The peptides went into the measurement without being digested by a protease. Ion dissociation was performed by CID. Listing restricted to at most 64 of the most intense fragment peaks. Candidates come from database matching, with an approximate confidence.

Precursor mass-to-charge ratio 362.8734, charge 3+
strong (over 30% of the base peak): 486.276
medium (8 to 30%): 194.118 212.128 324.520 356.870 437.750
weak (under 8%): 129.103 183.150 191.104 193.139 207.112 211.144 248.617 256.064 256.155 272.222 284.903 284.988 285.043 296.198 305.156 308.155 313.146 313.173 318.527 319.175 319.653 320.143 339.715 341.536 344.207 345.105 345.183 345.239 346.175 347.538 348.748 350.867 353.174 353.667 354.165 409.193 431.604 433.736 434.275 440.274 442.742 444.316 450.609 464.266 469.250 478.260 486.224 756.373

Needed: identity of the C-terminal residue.
Residue: leucine or isoleucine (L/I).

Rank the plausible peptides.
* DRHSFLKAL, probability 99%

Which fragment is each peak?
{"b4^2": 248.617, "y5^2": 296.198, "b5-H2O^2": 313.146, "y6^2": 339.715, "precursor-H2O^3": 356.870, "b3": 409.193, "b7-H2O^2": 433.736, "b7^2": 442.742, "y4": 444.316, "b8-H2O^2": 469.250, "b8^2": 478.260, "b6": 756.373}

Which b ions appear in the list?
b3, b4, b6, b7 and b8.

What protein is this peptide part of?
RNA-binding protein 41 (RBM41, Q96IZ5), residues 163 to 171.

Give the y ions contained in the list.
y4, y5 and y6.